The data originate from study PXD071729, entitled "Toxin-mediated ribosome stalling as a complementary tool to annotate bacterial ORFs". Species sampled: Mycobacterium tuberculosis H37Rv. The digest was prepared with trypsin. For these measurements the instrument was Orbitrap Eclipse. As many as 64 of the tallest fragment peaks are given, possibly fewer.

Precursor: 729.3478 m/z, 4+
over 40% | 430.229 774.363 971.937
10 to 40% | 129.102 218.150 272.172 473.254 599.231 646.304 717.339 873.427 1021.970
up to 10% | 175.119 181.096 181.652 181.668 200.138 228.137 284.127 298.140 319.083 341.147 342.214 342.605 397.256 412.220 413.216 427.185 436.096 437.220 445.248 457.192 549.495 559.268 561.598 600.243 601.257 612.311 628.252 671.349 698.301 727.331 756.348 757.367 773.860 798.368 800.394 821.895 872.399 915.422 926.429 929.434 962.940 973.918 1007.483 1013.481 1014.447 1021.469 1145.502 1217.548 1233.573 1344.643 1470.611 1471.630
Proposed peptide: KAAAMPTEESEAKPAEEGDVVGASEPDAK - very strong
Modifications: none; Elemental formula: C121H196N32O49S; Matched intensity: 66%; Bonds covered: 16 of 28; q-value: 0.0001; Protein match: Large ribosomal subunit protein bL17 (rplQ, P9WHD3); Position in protein: 140-168; Protein's organism: Mycobacterium tuberculosis
Ion assignments: {"y1-H2O": 129.102, "b2": 200.138, "y2": 218.150, "int PAE": 298.140, "b4": 342.214, "y4-H2O": 412.220, "y4": 430.229, "y9^2": 437.220, "int PTEE": 457.192, "b5": 473.254, "y5": 559.268, "int PAEEGD": 599.231, "y6": 646.304, "b7": 671.349, "y7": 717.339, "y8-H2O": 756.348, "y8": 774.363, "b8": 800.394, "y9": 873.427, "b9": 929.434, "b19-H2O^2": 962.940, "b19^2": 971.937, "b20^2": 1021.469, "b20^2 M+1": 1021.970, "b11": 1145.502, "b13": 1344.643}